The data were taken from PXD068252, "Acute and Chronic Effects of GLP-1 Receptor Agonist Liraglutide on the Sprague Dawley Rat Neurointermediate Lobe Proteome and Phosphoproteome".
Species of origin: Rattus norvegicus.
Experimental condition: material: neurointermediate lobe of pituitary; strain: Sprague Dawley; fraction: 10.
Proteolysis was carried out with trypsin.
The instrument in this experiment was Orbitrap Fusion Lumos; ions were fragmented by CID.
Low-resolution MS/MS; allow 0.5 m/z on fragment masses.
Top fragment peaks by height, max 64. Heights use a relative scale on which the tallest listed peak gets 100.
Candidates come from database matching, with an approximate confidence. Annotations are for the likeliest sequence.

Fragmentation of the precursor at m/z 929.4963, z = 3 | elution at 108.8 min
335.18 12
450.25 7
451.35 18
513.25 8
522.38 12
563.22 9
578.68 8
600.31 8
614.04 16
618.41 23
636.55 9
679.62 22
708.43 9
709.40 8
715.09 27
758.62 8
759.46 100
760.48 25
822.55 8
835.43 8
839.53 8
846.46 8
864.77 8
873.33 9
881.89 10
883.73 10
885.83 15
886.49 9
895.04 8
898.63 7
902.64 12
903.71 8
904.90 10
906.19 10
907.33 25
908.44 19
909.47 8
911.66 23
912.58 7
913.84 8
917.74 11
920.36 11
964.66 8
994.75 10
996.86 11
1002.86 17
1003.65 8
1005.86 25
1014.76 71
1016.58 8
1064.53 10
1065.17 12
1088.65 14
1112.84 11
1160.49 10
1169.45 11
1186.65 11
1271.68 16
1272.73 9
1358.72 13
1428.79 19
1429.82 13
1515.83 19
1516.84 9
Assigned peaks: 335.18 y(2), 450.25 y(3), 563.22 y(4), 600.31 b(3)-18, 618.41 b(3), 636.55 y(12)(2+), 758.62 b(12)(2+), 759.46 y(6), 760.48 y(6) isotope, 835.43 b(14)(2+), 1014.76 b(18)(2+), 1016.58 y(9), 1112.84 b(20)(2+), 1169.45 b(21)(2+), 1271.68 y(12), 1272.73 y(12) isotope, 1358.72 y(13), 1428.79 b(11), 1515.83 b(12), 1516.84 b(12) isotope
Rank 1: (tmtpro)-AELPPPYTAIASPGTSGIPVIN(deam)C(cam)R
Match confidence: 90%
Elemental formula: C118[13C]7H201N29[15N]2O38S; Calculated monoisotopic mass: 2785.4645 Da; Error: +0.9 ppm; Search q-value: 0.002; Neutral mass: 2785.467 Da; Stretches of unproven order: A1-L3, P4-A11, P13-G14, S16-I18, P19-V20, C23-R24